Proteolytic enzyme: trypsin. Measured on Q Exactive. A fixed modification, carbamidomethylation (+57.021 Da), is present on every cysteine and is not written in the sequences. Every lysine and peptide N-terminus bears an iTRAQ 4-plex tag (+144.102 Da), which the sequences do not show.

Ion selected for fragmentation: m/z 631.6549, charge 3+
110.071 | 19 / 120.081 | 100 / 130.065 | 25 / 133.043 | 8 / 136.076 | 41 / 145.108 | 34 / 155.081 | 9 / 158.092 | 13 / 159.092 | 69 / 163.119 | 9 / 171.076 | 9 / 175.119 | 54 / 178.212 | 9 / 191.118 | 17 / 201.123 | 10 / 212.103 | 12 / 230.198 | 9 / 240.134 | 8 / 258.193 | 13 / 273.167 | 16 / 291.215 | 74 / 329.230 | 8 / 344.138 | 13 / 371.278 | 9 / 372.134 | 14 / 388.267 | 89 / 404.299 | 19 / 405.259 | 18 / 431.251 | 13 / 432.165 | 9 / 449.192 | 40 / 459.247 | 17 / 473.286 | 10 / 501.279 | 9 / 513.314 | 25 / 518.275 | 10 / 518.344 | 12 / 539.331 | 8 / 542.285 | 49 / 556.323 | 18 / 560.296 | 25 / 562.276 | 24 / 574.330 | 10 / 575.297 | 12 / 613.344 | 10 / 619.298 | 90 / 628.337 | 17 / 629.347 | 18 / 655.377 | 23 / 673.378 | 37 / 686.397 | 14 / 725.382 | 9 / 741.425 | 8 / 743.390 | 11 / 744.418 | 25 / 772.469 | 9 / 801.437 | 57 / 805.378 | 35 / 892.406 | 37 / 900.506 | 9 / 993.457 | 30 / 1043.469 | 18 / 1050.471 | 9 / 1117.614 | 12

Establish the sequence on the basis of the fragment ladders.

Precursor neutral mass is 1891.943 Da (m/z 631.6549, charge state 3+).

Beginning at water plus a proton (19.018), read the y ions from the C-terminus:
y1 175.119: +156.101 = R
y? 449.192: +274.073 = a gap consistent with C(+57.02) + N
y? 562.276: +113.084 = L/I
y? 619.298: +57.022 = G
y? 805.378: +186.080 = W
y? 892.406: +87.028 = S
y? 993.457: +101.051 = T
The whole peptide (MH+) lies 899.49 above the last y ion, matching an unassigned stretch

Take a proton (1.007) as the start and read the b series from the N-terminus:
b? 273.167: +272.160 = a gap consistent with Q, or A + G, after taking off the terminal +144.10
b? 459.247: +186.080 = W
b? 560.296: +101.049 = T
b? 673.378: +113.082 = L/I
b? 744.418: +71.040 = A
b? 801.437: +57.019 = G
b? 900.506: +99.069 = V

From these steps alone: <272.160>WTLAGVTSWGL<274.073>R. Each L may be isoleucine.

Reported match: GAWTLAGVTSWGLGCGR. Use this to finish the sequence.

[+144.1021]-GA weighs 272.161, for the gap of 272.160.
GC[+57.0215]G weighs 274.074, for the gap of 274.073.
Peptide mass: 1891.948 Da (calculated).

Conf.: 0.99
Ions assigned: imm. C(cam) = 133.043, intact tag = 145.108, y1-NH3 = 158.092, imm. W = 159.092, y1 = 175.119, int VT = 201.123, b2 = 273.167, a3 = 431.251, y4-NH3 = 432.165, y4 = 449.192, b3 = 459.247, b4-H2O = 542.285, b4 = 560.296, y5 = 562.276, y6 = 619.298, b5 = 673.378, b6 = 744.418, b7 = 801.437, y7 = 805.378, y8 = 892.406, b8 = 900.506, y9 = 993.457